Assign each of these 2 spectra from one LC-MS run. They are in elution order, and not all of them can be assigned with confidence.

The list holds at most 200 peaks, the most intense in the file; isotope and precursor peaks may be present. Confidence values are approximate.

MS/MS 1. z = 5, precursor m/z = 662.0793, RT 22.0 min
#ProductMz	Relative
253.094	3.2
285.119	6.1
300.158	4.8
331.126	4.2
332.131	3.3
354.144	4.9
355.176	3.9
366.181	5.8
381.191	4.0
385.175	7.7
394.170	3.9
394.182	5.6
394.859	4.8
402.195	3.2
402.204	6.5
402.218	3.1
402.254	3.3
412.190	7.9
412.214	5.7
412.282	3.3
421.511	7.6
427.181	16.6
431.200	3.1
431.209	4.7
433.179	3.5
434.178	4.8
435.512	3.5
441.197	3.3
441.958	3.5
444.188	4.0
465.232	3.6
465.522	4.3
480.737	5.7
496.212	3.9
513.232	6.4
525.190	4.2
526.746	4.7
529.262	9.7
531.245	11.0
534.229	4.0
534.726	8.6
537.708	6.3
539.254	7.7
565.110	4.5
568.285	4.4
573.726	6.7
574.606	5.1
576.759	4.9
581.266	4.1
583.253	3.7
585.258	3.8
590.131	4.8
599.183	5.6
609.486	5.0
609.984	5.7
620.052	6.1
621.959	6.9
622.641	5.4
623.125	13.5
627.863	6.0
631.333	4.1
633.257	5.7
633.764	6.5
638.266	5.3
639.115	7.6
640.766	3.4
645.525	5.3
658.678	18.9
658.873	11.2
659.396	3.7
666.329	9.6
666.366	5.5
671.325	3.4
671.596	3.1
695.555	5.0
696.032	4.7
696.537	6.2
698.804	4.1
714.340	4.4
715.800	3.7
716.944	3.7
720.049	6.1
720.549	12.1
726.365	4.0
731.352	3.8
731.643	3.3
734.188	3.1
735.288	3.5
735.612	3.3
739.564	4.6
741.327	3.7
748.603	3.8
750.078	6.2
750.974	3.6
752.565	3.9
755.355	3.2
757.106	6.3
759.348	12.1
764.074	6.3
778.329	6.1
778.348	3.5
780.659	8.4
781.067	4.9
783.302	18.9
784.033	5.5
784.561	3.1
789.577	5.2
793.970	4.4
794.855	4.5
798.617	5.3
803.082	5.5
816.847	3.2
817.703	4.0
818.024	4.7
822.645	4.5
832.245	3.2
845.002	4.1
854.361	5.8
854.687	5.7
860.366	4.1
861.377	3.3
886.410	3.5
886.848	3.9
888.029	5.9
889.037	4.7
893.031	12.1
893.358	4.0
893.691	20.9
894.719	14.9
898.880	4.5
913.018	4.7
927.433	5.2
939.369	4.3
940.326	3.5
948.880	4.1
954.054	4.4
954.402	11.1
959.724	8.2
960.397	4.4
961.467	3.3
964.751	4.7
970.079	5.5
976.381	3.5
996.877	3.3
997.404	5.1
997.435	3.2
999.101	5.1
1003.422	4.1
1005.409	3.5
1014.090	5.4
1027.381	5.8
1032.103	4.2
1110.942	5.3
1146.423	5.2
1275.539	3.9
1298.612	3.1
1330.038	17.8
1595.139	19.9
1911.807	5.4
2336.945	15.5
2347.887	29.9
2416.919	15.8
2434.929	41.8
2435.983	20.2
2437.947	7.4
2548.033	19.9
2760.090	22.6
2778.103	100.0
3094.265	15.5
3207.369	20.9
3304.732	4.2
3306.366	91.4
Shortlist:
1) VGGSEVTELSGSGHDSSYY(ph)DDRSDHERER [outside chance, 20%]
2) VGGSEVTELSGSGHDSSY(ph)YDDRSDHERER [outside chance, 20%]
3) VGGSEVTELSGSGHDS(ph)SYYDDRSDHERER [outside chance, 5%]
4) VGGSEVTELSGSGHDSS(ph)YYDDRSDHERER [outside chance, 5%]
Peak assignments for the leading candidate:
331.126  int(GGSE)
355.176  y5-NH3²⁺
412.190  b5-H2O
529.262  b6
658.678  parent-NH3⁵⁺
658.873  parent-NH3⁵⁺ M+1
726.365  y5
731.352  a8
735.288  y17³⁺
741.327  b8-H2O
759.348  b8
783.302  y19³⁺
893.031  y22³⁺
893.358  y22³⁺ M+1
939.369  y14-NH3²⁺
959.724  y24³⁺
996.877  b19²⁺
1330.038  y22-H2O²⁺
1595.139  y28-H2O²⁺
2347.887  y19
2416.919  y20-H2O
2434.929  y20
2548.033  y21
2760.090  y23-H2O
2778.103  y23
3306.366  parent

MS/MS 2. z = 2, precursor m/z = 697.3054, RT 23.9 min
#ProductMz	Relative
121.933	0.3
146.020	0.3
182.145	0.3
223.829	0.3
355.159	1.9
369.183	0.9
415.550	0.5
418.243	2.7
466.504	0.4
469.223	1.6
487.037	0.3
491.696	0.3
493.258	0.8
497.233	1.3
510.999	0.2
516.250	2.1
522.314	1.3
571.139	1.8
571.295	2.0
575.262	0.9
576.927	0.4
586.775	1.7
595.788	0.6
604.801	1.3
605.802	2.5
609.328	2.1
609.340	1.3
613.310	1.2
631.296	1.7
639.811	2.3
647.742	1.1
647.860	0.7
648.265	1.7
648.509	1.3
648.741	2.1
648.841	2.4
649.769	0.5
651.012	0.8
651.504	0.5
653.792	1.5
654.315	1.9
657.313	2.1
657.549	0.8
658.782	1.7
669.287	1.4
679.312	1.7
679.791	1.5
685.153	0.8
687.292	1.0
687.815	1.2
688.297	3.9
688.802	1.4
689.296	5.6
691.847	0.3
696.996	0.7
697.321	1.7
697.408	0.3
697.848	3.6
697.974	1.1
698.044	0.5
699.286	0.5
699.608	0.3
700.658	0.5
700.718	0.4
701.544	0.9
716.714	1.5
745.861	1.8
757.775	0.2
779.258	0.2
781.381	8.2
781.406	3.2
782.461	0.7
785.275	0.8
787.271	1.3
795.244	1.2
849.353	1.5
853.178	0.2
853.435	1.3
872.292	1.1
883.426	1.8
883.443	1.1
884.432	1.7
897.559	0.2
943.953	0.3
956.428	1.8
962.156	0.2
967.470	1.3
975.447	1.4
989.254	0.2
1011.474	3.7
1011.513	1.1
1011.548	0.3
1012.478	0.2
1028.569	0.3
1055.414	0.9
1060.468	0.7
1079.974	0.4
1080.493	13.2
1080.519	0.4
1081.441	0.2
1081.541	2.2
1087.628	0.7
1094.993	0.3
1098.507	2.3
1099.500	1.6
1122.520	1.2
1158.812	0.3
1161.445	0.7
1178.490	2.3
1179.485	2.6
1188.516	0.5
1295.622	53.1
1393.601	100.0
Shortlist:
1) SKS(ph)ETGDSSIFR [favoured, 80%]
2) SKSET(ph)GDSSIFR [outside chance, 15%]
Peak assignments for the leading candidate:
418.243  y3-NH3
497.233  y9-H2O²⁺
522.314  y4
604.801  y11-H3PO4²⁺
609.340  y5
653.792  y11²⁺
687.292  b7-H3PO4
688.297  parent-H2O²⁺
688.802  parent-H2O²⁺ M+1
781.381  y7
785.275  b7
872.292  b8
1011.474  y9
1012.478  y9 M+1
1055.414  b10-NH3
1080.493  y10-H3PO4
1161.445  y10-NH3
1178.490  y10
1179.485  y10 M+1
1393.601  parent

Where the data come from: The sample is from Homo sapiens. Conditions of this sample: strain: HEK293T; material: cell lysate; extract: TiO2 phosphopeptide enrichment; genotype: GFP only (control). Digested with trypsin.